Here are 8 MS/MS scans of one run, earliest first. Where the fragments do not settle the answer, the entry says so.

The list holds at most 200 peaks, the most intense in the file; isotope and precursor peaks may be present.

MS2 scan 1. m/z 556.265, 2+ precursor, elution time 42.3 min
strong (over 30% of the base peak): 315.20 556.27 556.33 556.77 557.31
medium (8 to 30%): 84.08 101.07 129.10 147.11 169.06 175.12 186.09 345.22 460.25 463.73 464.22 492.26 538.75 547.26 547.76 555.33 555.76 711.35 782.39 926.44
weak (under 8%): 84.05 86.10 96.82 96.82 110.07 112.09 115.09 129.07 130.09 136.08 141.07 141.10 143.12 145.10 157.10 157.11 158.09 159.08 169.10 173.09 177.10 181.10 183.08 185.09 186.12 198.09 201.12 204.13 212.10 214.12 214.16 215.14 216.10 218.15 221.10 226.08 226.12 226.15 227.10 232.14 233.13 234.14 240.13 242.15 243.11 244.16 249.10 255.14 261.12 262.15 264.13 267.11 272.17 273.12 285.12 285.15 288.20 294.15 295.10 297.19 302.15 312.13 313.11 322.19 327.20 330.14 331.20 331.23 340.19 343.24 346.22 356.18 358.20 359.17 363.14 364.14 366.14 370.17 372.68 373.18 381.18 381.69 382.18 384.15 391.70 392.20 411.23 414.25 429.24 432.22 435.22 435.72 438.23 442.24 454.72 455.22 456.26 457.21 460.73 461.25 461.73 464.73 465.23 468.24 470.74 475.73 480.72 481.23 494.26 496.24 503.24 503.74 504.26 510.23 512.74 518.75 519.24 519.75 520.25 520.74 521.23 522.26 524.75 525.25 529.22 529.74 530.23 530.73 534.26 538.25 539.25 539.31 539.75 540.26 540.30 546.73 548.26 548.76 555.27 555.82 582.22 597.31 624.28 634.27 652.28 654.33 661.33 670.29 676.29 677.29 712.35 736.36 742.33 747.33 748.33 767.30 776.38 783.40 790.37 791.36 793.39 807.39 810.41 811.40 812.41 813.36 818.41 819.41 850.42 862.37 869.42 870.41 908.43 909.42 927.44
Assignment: GQGSAGGHN[+0.9840]GLR
Reliability: near certain
Competing matches: none in contention
Precursor neutral mass: 1110.515 Da
Explained peaks: 175.12 [y1 +R], 288.20 [y2 +L], 345.22 [y3 +G], 460.25 [y4 +N[+0.9840]], 597.31 [y5 +H], 654.33 [y6 +G], 711.35 [y7 +G], 356.18 [y7++], 782.39 [y8 +A], 391.70 [y8++], 869.42 [y9 +S], 435.22 [y9++], 926.44 [y10 +G], 463.73 [y10++], 186.09 [b2 +GQ], 243.11 [b3 +G], 330.14 [b4 +S], 652.28 [b8], 767.30 [b9 +N[+0.9840]], 157.11 [y1-H2O], 442.24 [y4-H2O], 908.43 [y10-H2O], 909.42 [y10-NH3], 454.72 [y10-H2O++], 518.75 [y11-H2O++], 519.24 [y11-NH3++], 169.06 [b2-NH3], 226.08 [b3-NH3], 312.13 [b4-H2O], 313.11 [b4-NH3], 634.27 [b8-H2O], 158.09 [a2], 624.28 [a8], 547.26 [p-H2O++], 556.27 [p++], 129.07 [int AG], 141.07 [int SA-H2O], 159.08 [int SA], 198.09 [int GSA-H2O], 216.10 [int GSA], 273.12 [int QGS], 84.05 [Q-NH3 immonium], 86.10 [L/I immonium], 101.07 [Q immonium], 110.07 [H immonium], 112.09 [R-NH3 immonium], 435.72 [y9++ 13C], 455.22 [y10-H2O++ 13C], 519.75 [y11-NH3++ 13C], 520.25 [y11-NH3++ 13C2], 547.76 [p-H2O++ 13C], 548.26 [p-H2O++ 13C2], 548.76 [p-H2O++ 13C3], 556.77 [p++ 13C], 712.35 [y7 13C], 783.40 [y8 13C], 927.44 [y10 13C]

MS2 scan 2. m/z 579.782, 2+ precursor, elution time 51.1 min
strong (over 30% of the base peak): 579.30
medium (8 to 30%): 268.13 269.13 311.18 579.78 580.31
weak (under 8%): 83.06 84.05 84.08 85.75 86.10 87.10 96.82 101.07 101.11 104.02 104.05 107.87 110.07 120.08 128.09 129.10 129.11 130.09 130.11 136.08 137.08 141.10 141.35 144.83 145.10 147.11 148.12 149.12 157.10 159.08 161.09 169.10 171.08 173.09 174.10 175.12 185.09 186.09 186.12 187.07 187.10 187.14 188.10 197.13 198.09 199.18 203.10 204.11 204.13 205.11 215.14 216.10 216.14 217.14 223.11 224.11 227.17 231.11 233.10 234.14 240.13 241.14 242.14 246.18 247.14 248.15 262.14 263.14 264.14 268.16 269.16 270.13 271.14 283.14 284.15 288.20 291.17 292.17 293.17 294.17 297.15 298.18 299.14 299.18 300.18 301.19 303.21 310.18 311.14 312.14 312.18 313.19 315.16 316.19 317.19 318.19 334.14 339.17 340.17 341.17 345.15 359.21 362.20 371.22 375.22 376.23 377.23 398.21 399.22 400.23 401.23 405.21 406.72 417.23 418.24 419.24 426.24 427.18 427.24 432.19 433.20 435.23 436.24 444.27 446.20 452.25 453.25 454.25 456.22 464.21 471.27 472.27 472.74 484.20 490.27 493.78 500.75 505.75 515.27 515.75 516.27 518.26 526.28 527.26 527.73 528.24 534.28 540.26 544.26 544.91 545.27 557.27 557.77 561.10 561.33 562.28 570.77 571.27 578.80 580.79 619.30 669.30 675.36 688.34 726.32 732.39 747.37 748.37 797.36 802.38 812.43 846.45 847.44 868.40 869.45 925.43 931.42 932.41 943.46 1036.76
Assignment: no peptide assigned
Precursor neutral mass: 1157.549 Da

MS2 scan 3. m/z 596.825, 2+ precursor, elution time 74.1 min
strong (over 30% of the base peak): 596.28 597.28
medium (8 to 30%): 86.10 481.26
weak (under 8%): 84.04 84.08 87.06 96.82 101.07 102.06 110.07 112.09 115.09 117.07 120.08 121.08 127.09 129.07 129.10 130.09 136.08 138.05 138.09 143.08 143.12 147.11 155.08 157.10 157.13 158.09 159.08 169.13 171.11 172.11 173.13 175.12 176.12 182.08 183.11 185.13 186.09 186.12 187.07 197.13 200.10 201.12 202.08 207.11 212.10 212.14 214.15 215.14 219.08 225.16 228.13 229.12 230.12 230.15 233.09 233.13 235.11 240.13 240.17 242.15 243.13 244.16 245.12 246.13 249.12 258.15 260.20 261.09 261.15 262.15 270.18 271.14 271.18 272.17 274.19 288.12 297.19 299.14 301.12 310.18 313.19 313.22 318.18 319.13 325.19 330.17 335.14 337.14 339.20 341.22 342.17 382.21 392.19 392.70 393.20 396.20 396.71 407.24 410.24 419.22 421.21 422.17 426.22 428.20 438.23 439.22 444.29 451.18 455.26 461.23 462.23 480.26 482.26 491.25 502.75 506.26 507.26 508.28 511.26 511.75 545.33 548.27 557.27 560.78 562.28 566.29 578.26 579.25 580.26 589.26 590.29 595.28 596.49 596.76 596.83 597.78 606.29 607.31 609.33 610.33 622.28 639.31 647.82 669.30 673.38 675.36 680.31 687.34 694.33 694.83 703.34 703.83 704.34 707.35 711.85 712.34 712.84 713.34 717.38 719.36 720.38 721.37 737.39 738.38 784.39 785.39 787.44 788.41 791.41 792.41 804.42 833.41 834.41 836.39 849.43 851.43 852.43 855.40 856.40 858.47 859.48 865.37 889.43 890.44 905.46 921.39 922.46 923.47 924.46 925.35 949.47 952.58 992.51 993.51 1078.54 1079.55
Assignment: LGVANQTTM[+15.9949]LK selected as M+1
Reliability: near certain
Competing matches: none in contention
Precursor neutral mass: 1191.635 Da (M+1 peak)
Explained peaks: 147.11 [y1 +K], 260.20 [y2 +L], 407.24 [y3 +M[+15.9949]], 508.28 [y4 +T], 609.33 [y5 +T], 737.39 [y6 +Q], 851.43 [y7 +N], 426.22 [y7++], 922.46 [y8 +A], 511.26 [y9++ +V], 171.11 [b2 +LG], 270.18 [b3 +V], 341.22 [b4 +A], 455.26 [b5 +N], 129.10 [y1-H2O], 130.09 [y1-NH3], 491.25 [y4-NH3], 545.33 [y5-CH4SO], 673.38 [y6-CH4SO], 858.47 [y8-CH4SO], 502.75 [y9-NH3++], 438.23 [b5-NH3], 566.29 [b6-NH3], 143.12 [a2], 313.22 [a4], 228.13 [int GVA], 84.04 [Q-NH3 immonium], 84.08 [K-NH3 immonium], 86.10 [L/I immonium], 87.06 [N immonium], 101.07 [Q immonium], 271.18 [b3 13C], 610.33 [y5 13C], 852.43 [y7 13C], 859.48 [y8-CH4SO 13C], 923.47 [y8 13C], 924.46 [y8 13C2]

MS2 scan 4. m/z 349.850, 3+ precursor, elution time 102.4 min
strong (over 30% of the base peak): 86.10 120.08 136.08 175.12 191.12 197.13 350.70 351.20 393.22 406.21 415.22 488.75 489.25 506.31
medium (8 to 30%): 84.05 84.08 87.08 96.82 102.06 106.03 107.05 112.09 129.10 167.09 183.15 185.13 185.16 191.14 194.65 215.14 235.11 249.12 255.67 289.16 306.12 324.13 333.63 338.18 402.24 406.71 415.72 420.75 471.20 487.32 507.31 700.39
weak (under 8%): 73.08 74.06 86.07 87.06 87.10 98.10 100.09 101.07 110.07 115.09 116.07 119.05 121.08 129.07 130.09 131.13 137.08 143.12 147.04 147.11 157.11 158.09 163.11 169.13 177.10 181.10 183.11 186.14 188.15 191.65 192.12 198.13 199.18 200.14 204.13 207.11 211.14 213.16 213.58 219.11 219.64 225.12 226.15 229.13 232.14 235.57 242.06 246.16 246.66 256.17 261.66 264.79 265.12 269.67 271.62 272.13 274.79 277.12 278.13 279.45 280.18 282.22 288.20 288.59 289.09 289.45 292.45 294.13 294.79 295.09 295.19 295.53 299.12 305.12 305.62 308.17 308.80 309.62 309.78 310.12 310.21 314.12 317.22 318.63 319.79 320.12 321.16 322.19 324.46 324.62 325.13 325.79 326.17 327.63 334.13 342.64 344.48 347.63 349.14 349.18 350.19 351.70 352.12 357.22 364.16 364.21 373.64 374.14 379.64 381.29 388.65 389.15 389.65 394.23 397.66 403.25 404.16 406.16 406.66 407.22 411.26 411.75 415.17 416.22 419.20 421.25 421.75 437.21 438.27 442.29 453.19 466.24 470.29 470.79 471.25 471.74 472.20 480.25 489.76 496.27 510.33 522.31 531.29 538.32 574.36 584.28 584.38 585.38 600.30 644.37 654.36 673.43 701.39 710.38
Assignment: AFEH[+57.0215]IFAR
Reliability: likely
Competing matches: none in contention
Precursor neutral mass: 1046.528 Da
Explained peaks: 175.12 [y1 +R], 246.16 [y2 +A], 393.22 [y3 +F], 506.31 [y4 +I], 700.39 [y5 +H[+57.0215]], 415.22 [y6++ +E], 488.75 [y7++ +F], 326.17 [y7+++], 219.11 [b2 +AF], 271.62 [b4++ +EH[+57.0215]], 437.21 [b7++ +IFA], 157.11 [y1-H2O], 158.09 [y1-NH3], 229.13 [y2-NH3], 406.21 [y6-H2O++], 191.12 [a2], 249.12 [int FE-CO], 277.12 [int FE], 280.18 [int H[+57.0215]I-CO], 306.12 [int EH[+57.0215]-H2O], 308.17 [int H[+57.0215]I], 324.13 [int EH[+57.0215]], 453.19 [int FEH[+57.0215]-H2O], 471.20 [int FEH[+57.0215]], 584.28 [int FEH[+57.0215]I], 84.05 [E-H2O immonium], 86.10 [L/I immonium], 102.06 [E immonium], 110.07 [H immonium], 112.09 [R-NH3 immonium], 120.08 [F immonium], 87.10 [L/I immonium 13C], 121.08 [F immonium 13C], 192.12 [a2 13C], 394.23 [y3 13C], 406.71 [y6-H2O++ 13C], 407.22 [y6-H2O++ 13C2], 415.72 [y6++ 13C], 416.22 [y6++ 13C2], 472.20 [int FEH[+57.0215] 13C], 489.25 [y7++ 13C], 489.76 [y7++ 13C2], 507.31 [y4 13C], 701.39 [y5 13C]

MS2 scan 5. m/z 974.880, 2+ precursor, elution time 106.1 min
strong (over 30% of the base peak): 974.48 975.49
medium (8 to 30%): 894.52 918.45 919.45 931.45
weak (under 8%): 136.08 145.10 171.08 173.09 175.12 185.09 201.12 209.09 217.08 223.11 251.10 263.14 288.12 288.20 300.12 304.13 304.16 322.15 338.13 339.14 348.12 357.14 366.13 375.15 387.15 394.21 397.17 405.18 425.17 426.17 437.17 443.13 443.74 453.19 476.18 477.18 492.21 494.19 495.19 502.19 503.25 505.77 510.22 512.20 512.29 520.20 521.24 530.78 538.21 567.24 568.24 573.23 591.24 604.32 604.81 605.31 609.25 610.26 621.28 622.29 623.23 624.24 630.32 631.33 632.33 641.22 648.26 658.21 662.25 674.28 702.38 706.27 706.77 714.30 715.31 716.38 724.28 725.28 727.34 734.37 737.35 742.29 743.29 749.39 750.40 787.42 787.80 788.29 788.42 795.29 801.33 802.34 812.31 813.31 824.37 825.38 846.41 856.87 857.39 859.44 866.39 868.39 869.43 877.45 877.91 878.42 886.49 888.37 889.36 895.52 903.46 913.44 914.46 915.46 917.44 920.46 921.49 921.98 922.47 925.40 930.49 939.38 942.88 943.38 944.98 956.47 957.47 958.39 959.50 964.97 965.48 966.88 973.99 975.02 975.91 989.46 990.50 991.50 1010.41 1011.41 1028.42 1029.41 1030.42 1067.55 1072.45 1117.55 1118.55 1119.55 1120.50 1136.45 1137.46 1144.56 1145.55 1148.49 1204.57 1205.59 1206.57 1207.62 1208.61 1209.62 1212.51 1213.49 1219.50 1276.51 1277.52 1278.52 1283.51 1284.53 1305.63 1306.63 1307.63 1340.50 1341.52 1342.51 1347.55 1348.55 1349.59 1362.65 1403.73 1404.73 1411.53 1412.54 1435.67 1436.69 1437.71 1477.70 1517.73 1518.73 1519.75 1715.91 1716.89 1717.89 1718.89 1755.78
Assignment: TADSYAGM[+31.9898]MTSSFNMM[+15.9949]R
Reliability: toss-up
Competing matches: TADSYAGMM[+31.9898]TSSFNM[+15.9949]MR (long shot); TADSYAGM[+31.9898]MTSSFNM[+15.9949]MR (long shot)
Precursor neutral mass: 1947.745 Da
Explained peaks (first sequence): 175.12 [y1 +R], 453.19 [y3 +MM[+15.9949]], 567.24 [y4 +N], 714.30 [y5 +F], 801.33 [y6 +S], 888.37 [y7 +S], 1340.50 [y11], 1411.53 [y12 +A], 706.27 [y12++], 787.80 [y13++ +Y], 173.09 [b2 +TA], 288.12 [b3 +D], 375.15 [b4 +S], 538.21 [b5 +Y], 609.25 [b6 +A], 824.37 [y7-CH4SO], 1276.51 [y11-CH4SO], 662.25 [y11-NH3++], 1347.55 [y12-CH4SO], 674.28 [y12-CH4SO++], 357.14 [b4-H2O], 520.20 [b5-H2O], 591.24 [b6-H2O], 648.26 [b7-H2O], 145.10 [a2], 510.22 [a5], 942.88 [p-CH4SO++], 348.12 [int DSY-H2O], 366.13 [int DSY], 437.17 [int ADSY], 136.08 [Y immonium], 568.24 [y4 13C], 610.26 [b6 13C], 706.77 [y12++ 13C], 715.31 [y5 13C], 802.34 [y6 13C], 825.38 [y7-CH4SO 13C], 943.38 [p-CH4SO++ 13C], 1277.52 [y11-CH4SO 13C], 1278.52 [y11-CH4SO 13C2], 1341.52 [y11 13C], 1348.55 [y12-CH4SO 13C], 1412.54 [y12 13C]

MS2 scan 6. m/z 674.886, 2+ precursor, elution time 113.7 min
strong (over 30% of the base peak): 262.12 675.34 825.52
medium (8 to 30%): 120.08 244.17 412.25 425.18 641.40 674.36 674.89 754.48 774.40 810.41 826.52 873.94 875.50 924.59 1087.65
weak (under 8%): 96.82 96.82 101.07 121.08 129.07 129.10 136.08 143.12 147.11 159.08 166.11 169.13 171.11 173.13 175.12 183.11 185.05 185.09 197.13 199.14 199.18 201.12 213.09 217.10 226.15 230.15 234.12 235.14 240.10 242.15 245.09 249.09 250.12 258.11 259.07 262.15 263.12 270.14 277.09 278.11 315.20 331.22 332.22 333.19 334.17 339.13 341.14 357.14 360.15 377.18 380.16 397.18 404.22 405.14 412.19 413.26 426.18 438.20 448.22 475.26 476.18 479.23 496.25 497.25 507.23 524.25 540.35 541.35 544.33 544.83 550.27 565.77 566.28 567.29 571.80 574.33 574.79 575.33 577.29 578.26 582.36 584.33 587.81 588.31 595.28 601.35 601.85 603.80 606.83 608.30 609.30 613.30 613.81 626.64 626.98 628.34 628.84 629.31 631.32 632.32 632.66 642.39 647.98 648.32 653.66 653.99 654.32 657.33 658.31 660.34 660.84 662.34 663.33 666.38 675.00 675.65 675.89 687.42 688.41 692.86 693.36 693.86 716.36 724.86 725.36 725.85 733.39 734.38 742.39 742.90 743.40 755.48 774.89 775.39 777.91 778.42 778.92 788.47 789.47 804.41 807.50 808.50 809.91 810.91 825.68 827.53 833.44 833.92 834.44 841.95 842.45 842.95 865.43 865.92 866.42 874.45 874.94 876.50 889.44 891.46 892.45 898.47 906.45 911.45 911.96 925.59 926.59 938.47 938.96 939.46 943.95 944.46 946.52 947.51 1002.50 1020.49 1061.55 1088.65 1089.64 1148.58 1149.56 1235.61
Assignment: FNYVALTKPAPK
Reliability: near certain
Competing matches: none in contention
Precursor neutral mass: 1347.757 Da
Explained peaks: 147.11 [y1 +K], 244.17 [y2 +P], 315.20 [y3 +A], 412.25 [y4 +P], 540.35 [y5 +K], 641.40 [y6 +T], 754.48 [y7 +L], 825.52 [y8 +A], 924.59 [y9 +V], 1087.65 [y10 +Y], 544.33 [y10++], 601.35 [y11++ +N], 262.12 [b2 +FN], 425.18 [b3 +Y], 524.25 [b4 +V], 595.28 [b5 +A], 129.10 [y1-H2O], 226.15 [y2-H2O], 245.09 [b2-NH3], 507.23 [b4-NH3], 578.26 [b5-NH3], 234.12 [a2], 397.18 [a3], 496.25 [a4], 567.29 [a5], 674.89 [p++], 143.12 [int VA-CO], 171.11 [int VA], 230.15 [int TK], 250.12 [int NY-CO], 278.11 [int NY], 334.17 [int YVA], 377.18 [int NYV], 448.22 [int NYVA], 120.08 [F immonium], 136.08 [Y immonium], 121.08 [F immonium 13C], 263.12 [b2 13C], 413.26 [y4 13C], 426.18 [b3 13C], 497.25 [a4 13C], 541.35 [y5 13C], 544.83 [y10++ 13C], 755.48 [y7 13C], 826.52 [y8 13C], 827.53 [y8 13C2], 925.59 [y9 13C], 1088.65 [y10 13C]

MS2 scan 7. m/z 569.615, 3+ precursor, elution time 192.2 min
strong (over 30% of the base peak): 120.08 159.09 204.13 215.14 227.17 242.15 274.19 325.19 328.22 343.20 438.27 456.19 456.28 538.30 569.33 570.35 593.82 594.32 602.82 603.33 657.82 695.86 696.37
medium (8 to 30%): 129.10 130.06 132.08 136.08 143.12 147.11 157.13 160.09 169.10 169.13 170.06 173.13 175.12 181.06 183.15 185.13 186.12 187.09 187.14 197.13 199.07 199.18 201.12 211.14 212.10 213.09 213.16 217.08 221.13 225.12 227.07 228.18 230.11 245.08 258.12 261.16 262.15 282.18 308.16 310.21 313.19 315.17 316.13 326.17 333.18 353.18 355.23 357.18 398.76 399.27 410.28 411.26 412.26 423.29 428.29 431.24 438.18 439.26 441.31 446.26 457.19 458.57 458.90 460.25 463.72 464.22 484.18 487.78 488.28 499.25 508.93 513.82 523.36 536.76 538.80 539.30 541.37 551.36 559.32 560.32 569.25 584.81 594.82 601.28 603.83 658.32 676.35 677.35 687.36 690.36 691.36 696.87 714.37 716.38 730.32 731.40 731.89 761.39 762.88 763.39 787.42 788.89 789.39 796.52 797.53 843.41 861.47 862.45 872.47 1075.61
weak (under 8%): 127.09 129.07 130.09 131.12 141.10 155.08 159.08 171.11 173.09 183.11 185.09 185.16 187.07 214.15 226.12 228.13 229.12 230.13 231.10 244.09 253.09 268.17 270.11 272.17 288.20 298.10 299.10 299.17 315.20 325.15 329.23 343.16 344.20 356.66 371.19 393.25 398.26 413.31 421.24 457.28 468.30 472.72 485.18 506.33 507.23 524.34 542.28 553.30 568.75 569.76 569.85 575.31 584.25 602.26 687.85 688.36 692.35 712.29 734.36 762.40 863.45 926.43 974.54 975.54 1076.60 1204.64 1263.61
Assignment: DHTFTQLTAMVADVR selected as M+2
Reliability: very likely
Competing matches: none in contention
Precursor neutral mass: 1705.823 Da (M+2 peak)
Explained peaks: 175.12 [y1 +R], 274.19 [y2 +V], 460.25 [y4 +AD], 559.32 [y5 +V], 690.36 [y6 +M], 761.39 [y7 +A], 862.45 [y8 +T], 1204.64 [y11 +TQL], 602.82 [y11++], 676.35 [y12++ +F], 253.09 [b2 +DH], 602.26 [b5 +TFT], 730.32 [b6 +Q], 843.41 [b7 +L], 472.72 [b8++ +T], 593.82 [y11-H2O++], 584.25 [b5-H2O], 712.29 [b6-H2O], 356.66 [b6-H2O++], 926.43 [b8-H2O], 463.72 [b8-H2O++], 499.25 [b9-H2O++], 120.08 [F immonium], 464.22 [b8-H2O++ 13C], 560.32 [y5 13C], 594.32 [y11-H2O++ 13C], 594.82 [y11-H2O++ 13C2], 603.33 [y11++ 13C], 603.83 [y11++ 13C2], 691.36 [y6 13C], 762.40 [y7 13C], 863.45 [y8 13C]

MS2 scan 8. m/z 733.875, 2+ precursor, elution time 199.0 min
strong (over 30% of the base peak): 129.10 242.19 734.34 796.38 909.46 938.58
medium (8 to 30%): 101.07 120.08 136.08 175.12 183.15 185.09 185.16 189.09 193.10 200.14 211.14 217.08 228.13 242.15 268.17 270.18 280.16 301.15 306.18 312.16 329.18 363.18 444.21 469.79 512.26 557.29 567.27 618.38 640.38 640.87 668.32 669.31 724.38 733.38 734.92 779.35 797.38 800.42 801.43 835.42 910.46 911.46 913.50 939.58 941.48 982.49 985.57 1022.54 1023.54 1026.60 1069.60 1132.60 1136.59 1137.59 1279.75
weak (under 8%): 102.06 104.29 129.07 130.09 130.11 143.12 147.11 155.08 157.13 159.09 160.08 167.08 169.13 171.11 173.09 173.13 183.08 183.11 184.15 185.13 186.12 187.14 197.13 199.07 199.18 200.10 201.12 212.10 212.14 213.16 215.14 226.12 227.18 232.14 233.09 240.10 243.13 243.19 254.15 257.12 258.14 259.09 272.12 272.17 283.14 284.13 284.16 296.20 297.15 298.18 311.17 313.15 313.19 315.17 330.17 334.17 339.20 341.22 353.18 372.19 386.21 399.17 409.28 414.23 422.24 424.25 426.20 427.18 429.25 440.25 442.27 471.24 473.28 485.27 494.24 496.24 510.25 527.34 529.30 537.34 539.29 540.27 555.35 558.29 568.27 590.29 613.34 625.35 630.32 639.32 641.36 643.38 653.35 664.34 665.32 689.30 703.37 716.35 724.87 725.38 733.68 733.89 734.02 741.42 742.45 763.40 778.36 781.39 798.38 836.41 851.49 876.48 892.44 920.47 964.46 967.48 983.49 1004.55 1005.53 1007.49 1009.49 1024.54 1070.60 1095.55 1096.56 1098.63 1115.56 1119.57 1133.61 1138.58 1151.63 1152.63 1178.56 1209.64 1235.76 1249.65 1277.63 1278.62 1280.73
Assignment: DTLNLLQTGFGMR selected as M+1
Reliability: near certain
Competing matches: none in contention
Precursor neutral mass: 1465.735 Da (M+1 peak)
Explained peaks: 175.12 [y1 +R], 363.18 [y3 +GM], 510.25 [y4 +F], 567.27 [y5 +G], 668.32 [y6 +T], 796.38 [y7 +Q], 909.46 [y8 +L], 1022.54 [y9 +L], 1136.59 [y10 +N], 217.08 [b2 +DT], 330.17 [b3 +L], 444.21 [b4 +N], 557.29 [b5 +L], 778.36 [y7-H2O], 779.35 [y7-NH3], 892.44 [y8-NH3], 1119.57 [y10-NH3], 199.07 [b2-H2O], 312.16 [b3-H2O], 426.20 [b4-H2O], 427.18 [b4-NH3], 540.27 [b5-NH3], 653.35 [b6-NH3], 189.09 [a2], 529.30 [a5], 724.38 [p-H2O++], 733.38 [p++], 311.17 [int TLN-H2O], 329.18 [int TLN], 341.22 [int LNL], 442.27 [int TLNL], 101.07 [Q immonium], 120.08 [F immonium], 558.29 [b5 13C], 568.27 [y5 13C], 797.38 [y7 13C], 798.38 [y7 13C2], 910.46 [y8 13C], 1023.54 [y9 13C], 1137.59 [y10 13C], 1138.58 [y10 13C2]

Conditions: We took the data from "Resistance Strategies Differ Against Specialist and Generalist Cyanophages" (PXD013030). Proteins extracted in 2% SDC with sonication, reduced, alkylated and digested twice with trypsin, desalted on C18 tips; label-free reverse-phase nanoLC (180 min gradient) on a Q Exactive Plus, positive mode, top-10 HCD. Sample details: organism: Synechococcus; treatment: uninfected. Digest: trypsin. MS/MS fragmentation: HCD.